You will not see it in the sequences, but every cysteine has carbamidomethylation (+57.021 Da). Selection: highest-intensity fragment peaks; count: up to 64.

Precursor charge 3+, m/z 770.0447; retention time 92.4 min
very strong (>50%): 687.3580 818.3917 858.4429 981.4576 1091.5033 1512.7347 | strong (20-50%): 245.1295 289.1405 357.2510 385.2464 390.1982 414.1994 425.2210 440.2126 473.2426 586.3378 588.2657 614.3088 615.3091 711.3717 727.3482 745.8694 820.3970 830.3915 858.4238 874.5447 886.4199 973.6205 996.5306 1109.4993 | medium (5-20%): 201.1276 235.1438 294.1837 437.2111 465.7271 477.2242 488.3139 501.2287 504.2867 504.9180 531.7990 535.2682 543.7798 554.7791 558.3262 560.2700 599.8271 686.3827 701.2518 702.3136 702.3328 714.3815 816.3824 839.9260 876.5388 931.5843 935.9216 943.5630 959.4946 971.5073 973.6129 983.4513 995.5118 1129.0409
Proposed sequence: VTAINDPFIDLQYMVYMFK, near certain, 99%
Chemical formula: C109H162N22O29S2; Monoisotopic mass: 2307.1319 Da; Precursor error: -8.5 ppm; Share of listed intensity explained: 35%; Backbone bonds with an ion: 11 of 18; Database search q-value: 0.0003
Fragment matches:
  294.1837 y2
  357.2510 a4
  385.2464 b4
  414.1994 internal-AIND
  425.2210 y3
  440.2126 internal-INDP
  473.2426 internal-DPFI
  614.3088 b6
  687.3580 y5
  711.3717 b7
  714.3815 internal-PFIDLQ
  818.3917 y6
  858.4429 b8
  971.5073 b9
  981.4576 y7
  1109.4993 y8

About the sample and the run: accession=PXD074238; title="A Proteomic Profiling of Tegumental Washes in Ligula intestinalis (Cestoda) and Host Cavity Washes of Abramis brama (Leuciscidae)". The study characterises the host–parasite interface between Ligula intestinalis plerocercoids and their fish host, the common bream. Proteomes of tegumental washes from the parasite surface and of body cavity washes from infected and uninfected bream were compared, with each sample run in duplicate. Experimental condition: extract: PBS wash with protease inhibitors. Proteins were subjected to digestion with trypsin. The instrument was timsTOF Pro.